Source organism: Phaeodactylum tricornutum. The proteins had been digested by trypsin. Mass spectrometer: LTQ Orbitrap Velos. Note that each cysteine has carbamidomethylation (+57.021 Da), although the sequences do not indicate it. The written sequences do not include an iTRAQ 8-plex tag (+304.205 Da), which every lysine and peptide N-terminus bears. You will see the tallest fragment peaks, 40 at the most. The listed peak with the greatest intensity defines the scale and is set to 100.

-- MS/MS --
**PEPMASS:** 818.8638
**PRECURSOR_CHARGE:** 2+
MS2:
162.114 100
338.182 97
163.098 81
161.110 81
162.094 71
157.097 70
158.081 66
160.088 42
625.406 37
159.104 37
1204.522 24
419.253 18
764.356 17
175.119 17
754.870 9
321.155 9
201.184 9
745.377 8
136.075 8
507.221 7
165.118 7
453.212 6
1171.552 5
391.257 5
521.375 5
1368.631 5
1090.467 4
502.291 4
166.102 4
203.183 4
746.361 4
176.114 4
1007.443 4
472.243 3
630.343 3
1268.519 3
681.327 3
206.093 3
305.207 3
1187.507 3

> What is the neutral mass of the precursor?
First m/z − 1.00728, then × 2: 1635.713 Da.

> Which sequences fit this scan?
NM(+15.99)QDM(+15.99)VEDYR (secure)

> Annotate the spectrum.
y1 = 175.12 | y2 = 338.18 | y3 = 453.21 | y5 = 681.33 | b1 = 419.25 | y2-NH3 = 321.16 | y6-CH4SO = 764.36 | y8-CH4SO = 1007.44 | b2-CH4SO = 502.29 | b4-CH4SO = 745.38 | a1 = 391.26 | Imm-Y = 136.08

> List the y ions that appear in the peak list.
y1, y2, y3 and y5.

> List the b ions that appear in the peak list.
b1.

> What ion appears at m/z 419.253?
m/z 419.253 is labelled b1, which refers to the first residue (N), charge 1+.

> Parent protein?
Keratin, type II cytoskeletal 1 (KRT1, P04264, Homo sapiens), residues 258 to 267.